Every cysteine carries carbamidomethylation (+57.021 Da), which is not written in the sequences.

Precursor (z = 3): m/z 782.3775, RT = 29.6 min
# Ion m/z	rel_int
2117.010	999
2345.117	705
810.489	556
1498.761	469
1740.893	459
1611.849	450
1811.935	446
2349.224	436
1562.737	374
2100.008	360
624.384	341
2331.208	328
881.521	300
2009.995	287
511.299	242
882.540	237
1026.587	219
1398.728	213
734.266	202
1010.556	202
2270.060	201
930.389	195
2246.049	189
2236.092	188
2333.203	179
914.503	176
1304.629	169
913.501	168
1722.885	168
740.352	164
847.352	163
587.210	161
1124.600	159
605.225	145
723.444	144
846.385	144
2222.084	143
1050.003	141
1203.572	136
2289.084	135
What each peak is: no ion series assigned
Putative peptide: no reliable match
Neutral mass: 2344.111 Da

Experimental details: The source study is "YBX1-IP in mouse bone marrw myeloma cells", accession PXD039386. Organism: Mus musculus. The sample: material: bone marrow myeloma cells; treatment: immunoprecipitation with anti-YBX1 antibody; extract: YBX1 immunoprecipitate, in-gel trypsin digest. The proteins had been digested by trypsin. MS instrument: Q Exactive HF | fragmentation: CID.